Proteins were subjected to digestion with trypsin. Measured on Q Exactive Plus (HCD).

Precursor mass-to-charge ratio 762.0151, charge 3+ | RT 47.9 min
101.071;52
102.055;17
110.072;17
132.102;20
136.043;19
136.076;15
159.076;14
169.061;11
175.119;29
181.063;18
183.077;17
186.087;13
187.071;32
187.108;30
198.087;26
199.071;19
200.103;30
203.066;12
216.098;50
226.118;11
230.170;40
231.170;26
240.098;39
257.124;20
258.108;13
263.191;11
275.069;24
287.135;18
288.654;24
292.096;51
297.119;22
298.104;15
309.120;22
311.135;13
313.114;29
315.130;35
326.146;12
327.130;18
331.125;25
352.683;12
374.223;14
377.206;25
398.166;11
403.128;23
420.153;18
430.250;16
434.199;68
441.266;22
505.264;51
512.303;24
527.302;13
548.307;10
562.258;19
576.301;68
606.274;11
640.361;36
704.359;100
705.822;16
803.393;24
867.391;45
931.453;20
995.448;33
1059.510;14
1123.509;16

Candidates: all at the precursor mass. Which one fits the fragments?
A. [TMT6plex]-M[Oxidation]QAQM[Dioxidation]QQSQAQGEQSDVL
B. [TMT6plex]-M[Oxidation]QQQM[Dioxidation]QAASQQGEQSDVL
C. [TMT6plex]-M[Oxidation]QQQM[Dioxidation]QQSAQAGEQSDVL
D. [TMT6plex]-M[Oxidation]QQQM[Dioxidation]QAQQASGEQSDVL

Option: A; peptide: [TMT6plex]-M[Oxidation]QAQM[Dioxidation]QQSQAQGEQSDVL. Matched fragment ions of the b and y series: 9 for A, 5 for B, 4 for C and 5 for D.

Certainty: 90%
Peak assignments: 132.102 = y1+, 231.170 = y2+, 377.206 = b1+, 505.264 = b2+, 576.301 = b3+, 704.359 = b4+, 867.391 = b5+, 995.448 = b6+, 1123.509 = b7+, 441.266 = b2-CH4SO+, 512.303 = b3-CH4SO+, 640.361 = b4-CH4SO+, 803.393 = b5-CH4SO+, 931.453 = b6-CH4SO+, 1059.510 = b7-CH4SO+, 548.307 = a3+, 257.124 = AQG internal, 287.135 = SQA internal, 297.119 = QGE-H2O internal, 313.114 = QSD-H2O internal, 315.130 = QGE internal, 331.125 = QSD internal, 420.153 = QM[Dioxidation]Q internal, 101.071 = imm. Q, 102.055 = imm. E, 230.170 = tag ion